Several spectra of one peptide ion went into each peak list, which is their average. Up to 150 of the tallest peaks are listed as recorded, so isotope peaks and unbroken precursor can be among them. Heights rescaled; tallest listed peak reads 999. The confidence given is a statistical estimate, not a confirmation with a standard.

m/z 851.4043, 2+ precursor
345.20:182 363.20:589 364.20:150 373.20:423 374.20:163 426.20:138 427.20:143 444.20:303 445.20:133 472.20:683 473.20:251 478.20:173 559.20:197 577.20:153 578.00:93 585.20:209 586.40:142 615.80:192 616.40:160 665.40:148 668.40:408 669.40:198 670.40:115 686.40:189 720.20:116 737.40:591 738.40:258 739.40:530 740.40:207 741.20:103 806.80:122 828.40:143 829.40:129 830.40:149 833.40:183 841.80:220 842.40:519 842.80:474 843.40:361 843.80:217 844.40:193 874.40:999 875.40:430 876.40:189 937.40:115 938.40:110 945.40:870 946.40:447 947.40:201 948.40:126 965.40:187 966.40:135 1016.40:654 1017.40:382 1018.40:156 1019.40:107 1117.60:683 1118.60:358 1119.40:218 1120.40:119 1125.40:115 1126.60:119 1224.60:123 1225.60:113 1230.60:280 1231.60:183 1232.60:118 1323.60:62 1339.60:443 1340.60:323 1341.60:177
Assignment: Q[-17.0265]NFVLTAAHC[+57.0215]VDTSR
Estimated confidence: 0.99
Competing matches: n/a
Formula: C72H112N22O24S; Monoisotopic mass: 1700.7941 Da; Matched intensity: 67%; Bond coverage: 10 of 14
Matched peaks:
m/z 363.20: y3 +TSR
m/z 478.20: y4 +D
m/z 577.20: y5 +V
m/z 737.40: y6 +C[+57.0215]
m/z 874.40: y7 +H
m/z 945.40: y8 +A
m/z 1016.40: y9 +A
m/z 1117.60: y10 +T
m/z 1230.60: y11 +L
m/z 615.80: y11++
m/z 665.40: y12++ +V
m/z 373.20: b3 +Q[-17.0265]NF
m/z 472.20: b4 +V
m/z 585.20: b5 +L
m/z 686.40: b6 +T
m/z 828.40: b8 +AA
m/z 965.40: b9 +H
m/z 1125.40: b10 +C[+57.0215]
m/z 1224.60: b11 +V
m/z 1339.60: b12 +D
m/z 668.40: b6-H2O
m/z 444.20: a4
m/z 345.20: a3 or y3-H2O
m/z 559.20: y10++ or y5-H2O
m/z 842.40: parent-H2O++
m/z 364.20: y3 isotope
m/z 473.20: b4 isotope
m/z 738.40: y6 isotope
m/z 875.40: y7 isotope
m/z 946.40: y8 isotope
m/z 966.40: b9 isotope
m/z 1017.40: y9 isotope
m/z 1118.60: y10 isotope
m/z 1225.60: b11 isotope
m/z 1231.60: y11 isotope
m/z 1340.60: b12 isotope

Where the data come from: The sample material stems from Danio rerio. Fragmentation | CID. Fragment m/z values are accurate only to about 0.5.